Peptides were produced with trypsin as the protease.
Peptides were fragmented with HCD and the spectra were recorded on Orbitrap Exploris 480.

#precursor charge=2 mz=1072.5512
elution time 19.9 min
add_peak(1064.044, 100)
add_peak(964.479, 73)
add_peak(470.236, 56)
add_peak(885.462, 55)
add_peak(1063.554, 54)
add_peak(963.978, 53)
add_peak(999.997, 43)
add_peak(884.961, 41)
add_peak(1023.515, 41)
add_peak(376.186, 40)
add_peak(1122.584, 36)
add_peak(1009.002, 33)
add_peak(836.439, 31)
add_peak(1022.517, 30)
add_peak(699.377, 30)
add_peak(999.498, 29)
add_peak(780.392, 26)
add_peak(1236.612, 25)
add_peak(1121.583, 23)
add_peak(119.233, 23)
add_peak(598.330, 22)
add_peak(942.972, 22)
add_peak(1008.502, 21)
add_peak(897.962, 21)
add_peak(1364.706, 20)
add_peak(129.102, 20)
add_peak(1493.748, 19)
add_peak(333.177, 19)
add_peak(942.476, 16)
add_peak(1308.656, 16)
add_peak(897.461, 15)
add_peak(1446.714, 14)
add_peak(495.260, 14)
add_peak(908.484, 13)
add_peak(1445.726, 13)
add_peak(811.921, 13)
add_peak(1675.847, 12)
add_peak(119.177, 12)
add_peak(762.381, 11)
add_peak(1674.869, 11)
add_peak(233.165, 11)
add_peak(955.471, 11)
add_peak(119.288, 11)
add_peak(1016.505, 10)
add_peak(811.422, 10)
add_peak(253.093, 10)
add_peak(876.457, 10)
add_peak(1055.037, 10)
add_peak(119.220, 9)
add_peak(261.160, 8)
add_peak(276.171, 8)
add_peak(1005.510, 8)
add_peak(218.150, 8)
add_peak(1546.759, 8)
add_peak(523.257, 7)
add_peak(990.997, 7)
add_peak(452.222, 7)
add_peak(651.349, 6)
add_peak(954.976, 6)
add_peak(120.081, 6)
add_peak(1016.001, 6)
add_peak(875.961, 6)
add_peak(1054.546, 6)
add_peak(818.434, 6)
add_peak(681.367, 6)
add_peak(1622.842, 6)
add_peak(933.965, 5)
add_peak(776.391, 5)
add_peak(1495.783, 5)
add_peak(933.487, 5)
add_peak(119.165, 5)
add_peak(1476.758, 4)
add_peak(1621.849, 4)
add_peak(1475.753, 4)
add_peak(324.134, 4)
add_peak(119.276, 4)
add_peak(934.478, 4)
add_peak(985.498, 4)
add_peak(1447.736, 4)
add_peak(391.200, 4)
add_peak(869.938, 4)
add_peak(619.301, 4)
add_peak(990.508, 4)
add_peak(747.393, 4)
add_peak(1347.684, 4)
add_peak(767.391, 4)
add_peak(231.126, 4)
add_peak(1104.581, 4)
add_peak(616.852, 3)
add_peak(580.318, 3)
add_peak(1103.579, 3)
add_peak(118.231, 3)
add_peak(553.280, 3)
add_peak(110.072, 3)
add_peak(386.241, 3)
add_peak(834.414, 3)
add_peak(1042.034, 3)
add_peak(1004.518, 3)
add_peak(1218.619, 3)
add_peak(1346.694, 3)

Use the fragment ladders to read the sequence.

The precursor appears at m/z 1072.5512 with charge 2+; its neutral mass is 2143.088 Da.

y series, C-terminal end first, starting from the mass of water plus a proton (19.018):
y2 218.150: +199.132 = possibly A + K (order not shown)
y3 333.177: +115.027 = D
y4 470.236: +137.059 = H
y5 598.330: +128.094 = K
y6 699.377: +101.047 = T
y7 836.439: +137.062 = H
y8 1022.517: +186.078 = W
y9 1121.583: +99.066 = V
y10 1236.612: +115.029 = D
y11 1364.706: +128.094 = K
y12 1493.748: +129.042 = E
y13 1621.849: +128.101 = K
Last y -> MH+ (whole peptide): 522.25 = a stretch that the mass alone does not identify

b series from the N-terminal end, starting value H+ (1.007):
b2 261.160: +260.153 = possibly F + L/I (order not shown)
b3 376.186: +115.026 = D
b4 523.257: +147.071 = F
b5 651.349: +128.092 = K
b6 780.392: +129.043 = E
b7 908.484: +128.092 = K
b8 1023.515: +115.031 = D
b9 1122.584: +99.069 = V
b10 1308.656: +186.072 = W
b11 1445.726: +137.070 = H
b12 1546.759: +101.033 = T
b13 1674.869: +128.110 = K

Sequence with mass gaps: (260.153 Da)DFKEKDVWHTKHD(199.132 Da).

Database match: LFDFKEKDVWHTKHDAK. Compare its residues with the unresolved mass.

The gap of 260.153 is LF, calculated 260.152.
The gap of 199.132 is AK, calculated 199.132.
Whole peptide: calculated 2143.085 Da, measured 2143.088.

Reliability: firm, 99%
Peak labels:
| m/z | ion |
|---|---|
| 1064.04 | precursor-NH3++ |
| 964.48 | b15++ isotope |
| 470.24 | y4 |
| 885.46 | y14++ isotope |
| 963.98 | b15++ |
| 1000.00 | b16++ isotope |
| 884.96 | y14++ |
| 1023.52 | b8 |
| 376.19 | b3 |
| 1122.58 | b9 |
| 836.44 | y7 |
| 1022.52 | y8 |
| 699.38 | y6 |
| 999.50 | b16++ |
| 780.39 | b6 |
| 1236.61 | y10 |
| 1121.58 | y9 |
| 598.33 | y5 |
| 942.97 | y15++ isotope |
| 897.96 | b14-H2O++ isotope |
| 1364.71 | y11 |
| 129.10 | y1-H2O |
| 1493.75 | y12 |
| 333.18 | y3 |
| 942.48 | y15++ |
| 1308.66 | b10 |
| 897.46 | b14-H2O++ |
| 495.26 | a4 |
| 908.48 | b7 |
| 1445.73 | b11 |
| 811.92 | y13++ isotope |
| 762.38 | b6-H2O |
| 1674.87 | b13 |
| 233.17 | a2 |
| 955.47 | b15-NH3++ |
| 1016.51 | y16++ isotope |
| 811.42 | y13++ |
| 253.09 | internal-HD |
| 876.46 | y14-H2O++ isotope |
| 261.16 | b2 |
| 276.17 | internal-FK |
| 1005.51 | b8-H2O |
| 218.15 | y2 |
| 1546.76 | b12 |
| 523.26 | b4 |
| 452.22 | y4-H2O |
| 651.35 | b5 |
| 954.98 | b15-H2O++ |
| 120.08 | immonium F |
| 1016.00 | y16++ |
| 875.96 | y14-H2O++ |
| 818.43 | y7-H2O |
| 681.37 | y6-H2O |
| 1622.84 | y13 isotope |
| 933.97 | y15-NH3++ |
| 1621.85 | y13 |
| 391.20 | internal-DFK |
| 1347.68 | y11-NH3 |
| 1104.58 | b9-H2O |
| 580.32 | y5-H2O |
| 1103.58 | y9-H2O |
| 553.28 | b9-NH3++ |
| 110.07 | immonium H |
| 386.24 | internal-KEK |
| 1346.69 | y11-H2O |